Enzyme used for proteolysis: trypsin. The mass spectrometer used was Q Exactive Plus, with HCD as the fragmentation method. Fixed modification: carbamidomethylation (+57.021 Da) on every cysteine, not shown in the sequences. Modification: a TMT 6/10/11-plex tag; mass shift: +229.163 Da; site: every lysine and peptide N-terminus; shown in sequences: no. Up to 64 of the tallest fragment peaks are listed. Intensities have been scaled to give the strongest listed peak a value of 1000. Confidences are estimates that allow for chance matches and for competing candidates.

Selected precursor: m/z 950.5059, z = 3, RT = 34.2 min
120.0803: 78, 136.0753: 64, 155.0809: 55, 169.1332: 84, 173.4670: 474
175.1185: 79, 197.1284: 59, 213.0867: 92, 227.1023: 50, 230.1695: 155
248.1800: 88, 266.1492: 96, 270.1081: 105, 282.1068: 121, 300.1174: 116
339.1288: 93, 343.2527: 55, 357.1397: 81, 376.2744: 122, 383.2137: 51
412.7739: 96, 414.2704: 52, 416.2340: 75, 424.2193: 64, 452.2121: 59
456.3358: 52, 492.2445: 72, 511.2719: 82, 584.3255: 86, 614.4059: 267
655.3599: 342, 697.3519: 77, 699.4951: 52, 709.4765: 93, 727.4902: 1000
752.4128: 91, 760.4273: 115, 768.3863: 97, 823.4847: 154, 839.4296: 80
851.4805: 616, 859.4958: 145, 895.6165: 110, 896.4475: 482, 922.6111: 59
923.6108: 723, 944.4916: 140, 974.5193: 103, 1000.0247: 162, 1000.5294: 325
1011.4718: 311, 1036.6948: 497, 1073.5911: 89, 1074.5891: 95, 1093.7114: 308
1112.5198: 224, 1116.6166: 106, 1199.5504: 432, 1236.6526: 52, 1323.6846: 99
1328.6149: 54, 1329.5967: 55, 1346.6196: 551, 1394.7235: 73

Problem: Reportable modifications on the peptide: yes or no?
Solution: The answer is no.

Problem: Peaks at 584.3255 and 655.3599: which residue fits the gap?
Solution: The residue mass of alanine (A) is 71.0371, which matches the gap of 71.0344.

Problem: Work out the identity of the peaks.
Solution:
851.4805 b7
655.3599 b5
1000.5294 y19++ 13C
1000.0247 y19++
230.1695 tag ion
823.4847 a7
859.4958 y8
760.4273 y7
1116.6166 b10
974.5193 y9
1323.6846 y12
266.1492 int(PPA)
1074.5891 y10 13C
752.4128 b6
1073.5911 y10
584.3255 b4
175.1185 y1
416.2340 b2
1394.7235 y13
492.2445 int(PPAPE)
136.0753 immonium Y
1236.6526 y11

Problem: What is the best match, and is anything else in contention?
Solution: DAPAAPVPPAPELASYVDVGLSQISR
ID confidence: very likely

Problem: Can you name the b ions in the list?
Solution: b2, b4, b5, b6, b7 and b10.

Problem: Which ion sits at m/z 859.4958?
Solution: Assignment for m/z 859.4958: y8, i.e. the last 8 residues (VGLSQISR), charge 1+.

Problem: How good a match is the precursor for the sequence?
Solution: Expected m/z 950.5131; deviation -7.5 ppm.

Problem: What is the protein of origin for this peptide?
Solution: Uncharacterized protein (CTHT_0024420, G0S5D5, Chaetomium thermophilum), residues 65 to 90.